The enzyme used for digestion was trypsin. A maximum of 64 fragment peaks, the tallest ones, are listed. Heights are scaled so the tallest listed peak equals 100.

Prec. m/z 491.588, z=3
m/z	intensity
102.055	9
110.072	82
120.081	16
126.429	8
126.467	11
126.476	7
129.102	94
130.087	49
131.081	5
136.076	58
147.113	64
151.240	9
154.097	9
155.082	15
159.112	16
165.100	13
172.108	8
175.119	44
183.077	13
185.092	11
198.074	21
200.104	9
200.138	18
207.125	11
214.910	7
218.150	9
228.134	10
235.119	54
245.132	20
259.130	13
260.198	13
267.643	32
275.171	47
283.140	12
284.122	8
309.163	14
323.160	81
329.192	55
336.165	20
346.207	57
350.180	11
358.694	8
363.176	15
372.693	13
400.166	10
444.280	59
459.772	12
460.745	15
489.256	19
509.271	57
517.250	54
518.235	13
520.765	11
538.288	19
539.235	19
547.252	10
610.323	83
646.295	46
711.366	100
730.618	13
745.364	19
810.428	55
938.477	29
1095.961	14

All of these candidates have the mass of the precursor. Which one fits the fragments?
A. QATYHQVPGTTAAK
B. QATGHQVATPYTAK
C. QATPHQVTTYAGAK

Option C, QATPHQVTTYAGAK. Per candidate, the matched b and y ions number 3 for A, 3 for B and 11 for C.

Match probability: 99%
Fragment assignments:
- Imm-H, 110.07
- y1-H2O, 129.10
- y1-NH3, 130.09
- Imm-Y, 136.08
- y1, 147.11
- a2, 172.11
- b2-NH3, 183.08
- b2, 200.10
- y2-H2O, 200.14
- PH-CO internal, 207.13
- y2, 218.15
- QV internal, 228.13
- PH internal, 235.12
- b5-H2O^2+, 259.13
- y3, 275.17
- b3-H2O, 283.14
- b3-NH3, 284.12
- b6-H2O^2+, 323.16
- TPH internal, 336.17
- y4, 346.21
- PHQ internal, 363.18
- b7-H2O^2+, 372.69
- y9-H2O^2+, 460.75
- y5, 509.27
- b5-H2O, 517.25
- b5-NH3, 518.24
- y10^2+, 538.29
- y6, 610.32
- b6-NH3, 646.30
- y7, 711.37
- b7-NH3, 745.36
- y8, 810.43
- y9, 938.48